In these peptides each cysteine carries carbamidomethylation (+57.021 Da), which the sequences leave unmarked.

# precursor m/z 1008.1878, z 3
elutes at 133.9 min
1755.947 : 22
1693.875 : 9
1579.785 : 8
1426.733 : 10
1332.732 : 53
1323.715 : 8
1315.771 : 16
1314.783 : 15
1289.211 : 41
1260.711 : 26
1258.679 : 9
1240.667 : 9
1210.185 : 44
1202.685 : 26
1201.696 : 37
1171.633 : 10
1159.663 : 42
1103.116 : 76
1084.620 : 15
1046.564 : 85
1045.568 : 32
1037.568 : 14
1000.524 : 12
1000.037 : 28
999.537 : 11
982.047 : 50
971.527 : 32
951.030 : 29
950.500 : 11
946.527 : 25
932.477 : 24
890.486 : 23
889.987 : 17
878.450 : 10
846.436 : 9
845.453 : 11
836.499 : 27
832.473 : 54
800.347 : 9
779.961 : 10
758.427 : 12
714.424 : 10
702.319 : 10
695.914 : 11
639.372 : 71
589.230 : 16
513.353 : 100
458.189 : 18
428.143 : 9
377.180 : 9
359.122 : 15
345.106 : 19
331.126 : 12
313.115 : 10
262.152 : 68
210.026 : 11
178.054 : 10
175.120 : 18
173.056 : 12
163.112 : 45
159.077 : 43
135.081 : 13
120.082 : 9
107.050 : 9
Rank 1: DGN[Deamidated]ASGTTLLEALDCILPPTRPTDKPLR
Match probability: 0.95
Formula: C129H216N36O45S
Monoisotopic mass: 3021.5441 Da
Error: -0.8 ppm
Bond coverage: 16 of 27
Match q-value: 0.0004
Observed mass: 3021.542 Da
Peak annotations: 159.08 int AS | 173.06 b2+ | 175.12 y1+ | 331.13 a4+ | 359.12 b4+ | 428.14 b5-H2O+ | 513.35 y4+ | 639.37 y11++ | 695.91 y12++ | 800.35 b9-H2O+ | 832.47 y14++ | 889.99 y15++ | 890.49 y15++ iso1 | 946.53 y16++ | 982.05 y17++ | 1037.57 y18-H2O++ | 1046.56 y18++ | 1103.12 y19++ | 1159.66 y20++ | 1210.19 y21++ | 1260.71 y22++ | 1289.21 y23++ | 1323.72 y24-H2O++ | 1332.73 y24++

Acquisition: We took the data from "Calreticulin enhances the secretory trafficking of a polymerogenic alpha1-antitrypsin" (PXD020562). Derived from Homo sapiens. Sample conditions: strain: Huh7.5; material: hepatoma cells; treatment: transfected with eYFP-ATZ; extract: GFP-Trap pull-down of eYFP-ATZ. Proteins were subjected to digestion with trypsin. Precursors were fragmented using HCD.